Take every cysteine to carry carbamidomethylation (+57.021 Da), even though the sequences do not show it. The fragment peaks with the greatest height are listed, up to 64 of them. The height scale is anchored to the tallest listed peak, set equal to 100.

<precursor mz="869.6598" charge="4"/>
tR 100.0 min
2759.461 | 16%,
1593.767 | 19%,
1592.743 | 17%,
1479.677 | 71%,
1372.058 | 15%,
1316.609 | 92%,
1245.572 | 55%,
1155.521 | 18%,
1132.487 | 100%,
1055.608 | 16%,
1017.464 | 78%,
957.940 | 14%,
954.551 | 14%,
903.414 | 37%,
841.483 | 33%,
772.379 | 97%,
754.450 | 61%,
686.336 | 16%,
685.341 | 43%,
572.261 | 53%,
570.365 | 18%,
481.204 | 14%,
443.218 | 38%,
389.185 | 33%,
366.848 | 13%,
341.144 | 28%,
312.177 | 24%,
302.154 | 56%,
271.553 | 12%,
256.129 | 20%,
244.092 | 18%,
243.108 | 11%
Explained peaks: {"y2 +HR": 312.177, "y3 +M": 443.218, "y4 +E": 572.261, "y5 +I": 685.341, "y6 +S": 772.379, "y7 +M": 903.414, "y8 +N": 1017.464, "y9 +D": 1132.487, "y10 +L": 1245.572, "y11 +A": 1316.609, "y12 +Y": 1479.677, "y13 +L": 1592.743, "b3 +AMV": 302.154, "b4 +S": 389.185, "internal QN": 243.108}
Hits: {"AMVSSGGGGVTSEHKQQNQLYALDNMSIEMHR": "90%"}
Mass error: +0.6 ppm
Intensity explained: 70%
Cleavages seen: 14 of 31
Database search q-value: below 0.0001
Protein: Mitochondrial ribosomal protein S18 (LtaPh_3623400, A0A640KWC9)
Protein positions: 239-270
Species: Leishmania tarentolae
Precursor neutral mass: 3474.610 Da
Order taken from the database: A1-V3, S5-Q19, H31-R32

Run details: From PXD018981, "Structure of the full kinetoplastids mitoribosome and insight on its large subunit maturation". Organisms in this study: Leishmania tarentolae and Trypanosoma cruzi cruzi. Protease: trypsin. Fragmentation by HCD; spectra measured on Q Exactive.